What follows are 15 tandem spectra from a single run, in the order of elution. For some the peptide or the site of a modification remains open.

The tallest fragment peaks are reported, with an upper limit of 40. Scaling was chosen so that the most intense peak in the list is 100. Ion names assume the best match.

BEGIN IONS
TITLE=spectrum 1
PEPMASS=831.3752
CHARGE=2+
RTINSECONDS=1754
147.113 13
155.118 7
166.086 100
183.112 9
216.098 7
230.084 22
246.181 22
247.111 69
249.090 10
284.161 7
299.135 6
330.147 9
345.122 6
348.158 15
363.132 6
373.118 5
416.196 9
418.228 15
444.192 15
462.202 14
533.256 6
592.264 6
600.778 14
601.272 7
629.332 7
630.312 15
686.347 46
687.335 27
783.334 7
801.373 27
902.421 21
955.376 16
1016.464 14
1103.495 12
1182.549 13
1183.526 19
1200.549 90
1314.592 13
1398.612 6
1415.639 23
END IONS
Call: no reliable match
Neutral mass: 1660.736 Da

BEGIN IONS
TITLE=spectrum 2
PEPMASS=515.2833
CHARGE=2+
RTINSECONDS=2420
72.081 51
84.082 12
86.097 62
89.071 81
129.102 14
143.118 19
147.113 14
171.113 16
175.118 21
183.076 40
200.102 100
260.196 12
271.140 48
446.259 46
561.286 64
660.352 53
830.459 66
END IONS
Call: unknown
Neutral mass: 1028.552 Da

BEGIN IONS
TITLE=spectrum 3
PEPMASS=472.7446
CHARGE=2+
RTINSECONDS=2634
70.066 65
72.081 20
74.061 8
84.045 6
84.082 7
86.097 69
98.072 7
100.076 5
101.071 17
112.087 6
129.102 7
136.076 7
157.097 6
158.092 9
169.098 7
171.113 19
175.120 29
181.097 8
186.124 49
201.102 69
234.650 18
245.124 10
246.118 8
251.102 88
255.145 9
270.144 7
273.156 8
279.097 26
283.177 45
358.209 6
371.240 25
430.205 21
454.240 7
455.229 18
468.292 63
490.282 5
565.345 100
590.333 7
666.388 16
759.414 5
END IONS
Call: no confident match
Neutral mass: 943.475 Da

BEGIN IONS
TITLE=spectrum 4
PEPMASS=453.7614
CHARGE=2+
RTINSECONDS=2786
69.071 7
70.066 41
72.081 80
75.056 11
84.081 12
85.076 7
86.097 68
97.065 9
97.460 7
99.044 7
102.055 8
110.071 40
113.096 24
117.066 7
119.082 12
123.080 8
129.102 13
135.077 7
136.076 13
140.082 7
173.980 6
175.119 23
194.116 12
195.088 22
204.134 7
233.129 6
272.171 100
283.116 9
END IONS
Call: unknown
Neutral mass: 905.508 Da

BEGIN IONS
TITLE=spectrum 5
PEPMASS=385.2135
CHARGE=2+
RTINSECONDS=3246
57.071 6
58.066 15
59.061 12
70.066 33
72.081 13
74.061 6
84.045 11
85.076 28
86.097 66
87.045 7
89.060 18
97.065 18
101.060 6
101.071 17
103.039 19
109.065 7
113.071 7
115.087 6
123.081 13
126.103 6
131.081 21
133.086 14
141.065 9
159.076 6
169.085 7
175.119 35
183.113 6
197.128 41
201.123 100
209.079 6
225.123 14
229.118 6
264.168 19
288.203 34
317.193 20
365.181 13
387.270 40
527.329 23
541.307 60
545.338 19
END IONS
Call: unidentified
Neutral mass: 768.412 Da

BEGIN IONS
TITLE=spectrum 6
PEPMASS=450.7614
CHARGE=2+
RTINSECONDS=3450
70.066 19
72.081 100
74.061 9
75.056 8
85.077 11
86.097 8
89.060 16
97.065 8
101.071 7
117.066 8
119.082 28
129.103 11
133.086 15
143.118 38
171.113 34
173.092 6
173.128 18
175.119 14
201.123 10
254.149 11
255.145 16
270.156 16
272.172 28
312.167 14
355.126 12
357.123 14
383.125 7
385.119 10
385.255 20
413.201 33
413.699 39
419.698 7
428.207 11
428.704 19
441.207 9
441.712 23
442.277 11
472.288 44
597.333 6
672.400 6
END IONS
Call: not identified
Neutral mass: 899.508 Da

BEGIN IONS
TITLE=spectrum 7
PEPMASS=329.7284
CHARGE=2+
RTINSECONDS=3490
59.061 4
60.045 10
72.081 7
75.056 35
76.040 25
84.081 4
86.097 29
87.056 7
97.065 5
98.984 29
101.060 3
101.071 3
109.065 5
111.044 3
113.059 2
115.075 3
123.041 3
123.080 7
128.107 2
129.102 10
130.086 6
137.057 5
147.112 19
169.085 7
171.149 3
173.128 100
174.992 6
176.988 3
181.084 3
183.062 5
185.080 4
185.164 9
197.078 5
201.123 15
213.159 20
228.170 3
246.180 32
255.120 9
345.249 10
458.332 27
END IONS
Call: unknown
Neutral mass: 657.442 Da

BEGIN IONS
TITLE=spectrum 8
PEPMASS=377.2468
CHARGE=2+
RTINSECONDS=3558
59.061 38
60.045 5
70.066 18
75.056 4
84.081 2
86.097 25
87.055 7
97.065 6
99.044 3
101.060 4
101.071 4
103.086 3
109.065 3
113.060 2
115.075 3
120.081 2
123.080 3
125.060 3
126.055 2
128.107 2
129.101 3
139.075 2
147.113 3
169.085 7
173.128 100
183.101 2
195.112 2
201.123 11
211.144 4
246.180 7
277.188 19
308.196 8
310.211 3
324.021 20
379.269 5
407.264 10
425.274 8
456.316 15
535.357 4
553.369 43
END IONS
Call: unknown
Neutral mass: 752.479 Da

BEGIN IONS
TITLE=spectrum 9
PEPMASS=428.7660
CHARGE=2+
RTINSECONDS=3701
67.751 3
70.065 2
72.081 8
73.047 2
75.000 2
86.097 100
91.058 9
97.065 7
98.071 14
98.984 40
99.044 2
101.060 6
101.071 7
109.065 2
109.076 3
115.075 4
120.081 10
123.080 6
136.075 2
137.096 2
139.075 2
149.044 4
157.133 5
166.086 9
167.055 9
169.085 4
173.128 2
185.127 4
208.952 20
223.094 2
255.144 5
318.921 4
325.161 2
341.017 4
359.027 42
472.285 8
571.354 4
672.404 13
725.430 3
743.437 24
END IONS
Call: unidentified
Neutral mass: 855.517 Da

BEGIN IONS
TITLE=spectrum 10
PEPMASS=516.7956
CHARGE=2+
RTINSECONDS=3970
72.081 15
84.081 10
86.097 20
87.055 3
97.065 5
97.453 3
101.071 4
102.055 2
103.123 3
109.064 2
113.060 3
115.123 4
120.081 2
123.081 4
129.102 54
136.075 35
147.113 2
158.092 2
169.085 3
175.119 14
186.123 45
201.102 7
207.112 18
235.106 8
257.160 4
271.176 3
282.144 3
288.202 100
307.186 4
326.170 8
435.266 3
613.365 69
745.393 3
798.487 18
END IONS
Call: no peptide assigned
Neutral mass: 1031.577 Da

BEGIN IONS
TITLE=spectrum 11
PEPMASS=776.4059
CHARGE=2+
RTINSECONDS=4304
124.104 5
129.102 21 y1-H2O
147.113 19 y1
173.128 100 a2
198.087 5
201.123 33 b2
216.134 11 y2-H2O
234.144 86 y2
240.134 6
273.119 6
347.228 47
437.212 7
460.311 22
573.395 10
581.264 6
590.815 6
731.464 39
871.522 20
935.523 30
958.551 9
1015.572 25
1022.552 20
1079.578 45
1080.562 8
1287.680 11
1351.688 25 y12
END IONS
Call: TVAETERLM(+15.99)ATVSK [60%]
Neutral mass: 1550.797 Da

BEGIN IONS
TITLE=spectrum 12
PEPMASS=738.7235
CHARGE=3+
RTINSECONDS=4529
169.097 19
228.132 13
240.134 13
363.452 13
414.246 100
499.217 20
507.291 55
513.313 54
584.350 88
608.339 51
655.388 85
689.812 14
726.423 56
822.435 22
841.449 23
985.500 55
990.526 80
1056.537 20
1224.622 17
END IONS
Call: not identified
Neutral mass: 2213.149 Da

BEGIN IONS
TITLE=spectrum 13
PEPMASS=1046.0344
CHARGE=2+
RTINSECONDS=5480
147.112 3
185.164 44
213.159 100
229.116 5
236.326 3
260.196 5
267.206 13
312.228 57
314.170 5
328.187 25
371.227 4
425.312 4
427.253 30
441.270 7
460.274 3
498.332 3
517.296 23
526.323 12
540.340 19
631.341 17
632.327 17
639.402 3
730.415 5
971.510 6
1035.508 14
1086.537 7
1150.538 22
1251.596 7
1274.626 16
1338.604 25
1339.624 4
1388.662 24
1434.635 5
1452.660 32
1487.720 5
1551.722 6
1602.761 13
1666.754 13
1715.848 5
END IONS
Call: no reliable match
Neutral mass: 2090.054 Da

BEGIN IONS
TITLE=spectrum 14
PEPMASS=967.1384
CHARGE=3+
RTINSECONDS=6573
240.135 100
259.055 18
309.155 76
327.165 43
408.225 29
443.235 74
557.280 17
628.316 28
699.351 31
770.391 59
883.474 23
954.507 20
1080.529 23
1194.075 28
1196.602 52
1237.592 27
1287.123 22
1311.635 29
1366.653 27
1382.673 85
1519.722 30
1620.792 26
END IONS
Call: no peptide assigned
Neutral mass: 2898.393 Da

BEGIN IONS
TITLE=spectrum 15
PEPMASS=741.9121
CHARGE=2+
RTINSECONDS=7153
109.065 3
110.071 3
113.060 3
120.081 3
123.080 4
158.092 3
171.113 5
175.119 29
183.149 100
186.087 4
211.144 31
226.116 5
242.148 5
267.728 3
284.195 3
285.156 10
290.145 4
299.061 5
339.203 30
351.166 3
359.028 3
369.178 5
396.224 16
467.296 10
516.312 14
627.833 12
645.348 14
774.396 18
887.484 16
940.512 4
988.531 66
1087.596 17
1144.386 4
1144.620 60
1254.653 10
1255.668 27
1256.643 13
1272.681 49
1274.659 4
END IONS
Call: unidentified
Neutral mass: 1481.810 Da

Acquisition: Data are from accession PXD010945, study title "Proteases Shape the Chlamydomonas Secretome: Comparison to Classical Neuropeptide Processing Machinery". The origin of the sample is Chlamydomonas reinhardtii. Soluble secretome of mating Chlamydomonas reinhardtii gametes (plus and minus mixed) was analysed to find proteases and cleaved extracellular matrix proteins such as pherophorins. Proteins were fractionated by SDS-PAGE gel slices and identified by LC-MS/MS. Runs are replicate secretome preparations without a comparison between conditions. Sample details: material: soluble secretome of mating gametes; extract: SDS-PAGE gel slice, tryptic digest. The peptides come from proteins digested with trypsin. What were the spectra measured on? Orbitrap Fusion.